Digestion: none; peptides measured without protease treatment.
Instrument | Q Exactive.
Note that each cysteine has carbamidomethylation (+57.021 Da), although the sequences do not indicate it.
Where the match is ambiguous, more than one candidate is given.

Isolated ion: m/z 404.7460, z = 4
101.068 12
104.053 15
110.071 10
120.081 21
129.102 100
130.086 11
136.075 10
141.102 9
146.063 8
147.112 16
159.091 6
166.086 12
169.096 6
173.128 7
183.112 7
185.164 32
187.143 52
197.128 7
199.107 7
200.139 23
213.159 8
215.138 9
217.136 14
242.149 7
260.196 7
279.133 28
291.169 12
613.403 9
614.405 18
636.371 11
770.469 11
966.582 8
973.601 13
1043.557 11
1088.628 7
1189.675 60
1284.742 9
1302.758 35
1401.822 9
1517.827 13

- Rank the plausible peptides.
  {"TLVITDKEKAEKLK": "near certain, 99%"}

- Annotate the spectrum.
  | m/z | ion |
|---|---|
| 147.112 | y1 |
| 260.196 | y2 |
| 973.601 | y8 |
| 1088.628 | y9 |
| 1189.675 | y10 |
| 1302.758 | y11 |
| 1401.822 | y12 |
| 215.138 | b2 |
| 129.102 | y1-18 |
| 130.086 | y1-17 |
| 1284.742 | y11-18 |
| 197.128 | b2-18 |
| 187.143 | a2 |

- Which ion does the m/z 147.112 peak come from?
  m/z 147.112 is y1: the last residue (K), charge 1+.

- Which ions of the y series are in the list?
  y1, y2, y8, y9, y10, y11 and y12.

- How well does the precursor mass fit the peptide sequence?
  The theoretical m/z is 404.7462, which gives an error of -0.4 ppm.

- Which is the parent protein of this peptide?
  Large ribosomal subunit protein eL38 (Rpl38, Q9JJI8), residues 44 to 57.